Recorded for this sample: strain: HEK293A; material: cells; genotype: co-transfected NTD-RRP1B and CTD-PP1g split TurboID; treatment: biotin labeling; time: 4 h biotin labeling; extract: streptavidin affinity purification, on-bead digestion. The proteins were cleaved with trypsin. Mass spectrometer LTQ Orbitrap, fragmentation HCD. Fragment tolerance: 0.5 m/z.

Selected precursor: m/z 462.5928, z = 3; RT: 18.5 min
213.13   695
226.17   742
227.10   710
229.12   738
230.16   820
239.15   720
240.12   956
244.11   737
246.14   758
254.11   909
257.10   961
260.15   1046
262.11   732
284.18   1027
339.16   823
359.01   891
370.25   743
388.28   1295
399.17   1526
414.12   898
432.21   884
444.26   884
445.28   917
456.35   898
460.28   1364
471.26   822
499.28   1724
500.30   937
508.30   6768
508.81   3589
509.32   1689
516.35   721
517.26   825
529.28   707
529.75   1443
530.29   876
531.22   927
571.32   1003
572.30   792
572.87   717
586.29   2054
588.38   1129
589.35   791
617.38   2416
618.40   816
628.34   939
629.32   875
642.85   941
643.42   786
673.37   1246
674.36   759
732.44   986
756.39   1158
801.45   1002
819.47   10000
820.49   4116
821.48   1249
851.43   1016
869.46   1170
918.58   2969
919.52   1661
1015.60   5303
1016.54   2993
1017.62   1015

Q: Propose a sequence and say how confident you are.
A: SSPVPVSDTQKLK
How sure: 99%
Other candidates: none

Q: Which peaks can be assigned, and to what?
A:
244.11  a3
254.11  b3-H2O
260.15  y2
284.18  b6++
370.25  y3-H2O
388.28  y3
499.28  y4-NH3 or y9-H2O++
508.30  y9++
516.35  y4
617.38  y5
618.40  y5 isotope
732.44  y6
819.47  y7
820.49  y7 isotope
918.58  y8
919.52  y8 isotope
1015.60  y9
1016.54  y9 isotope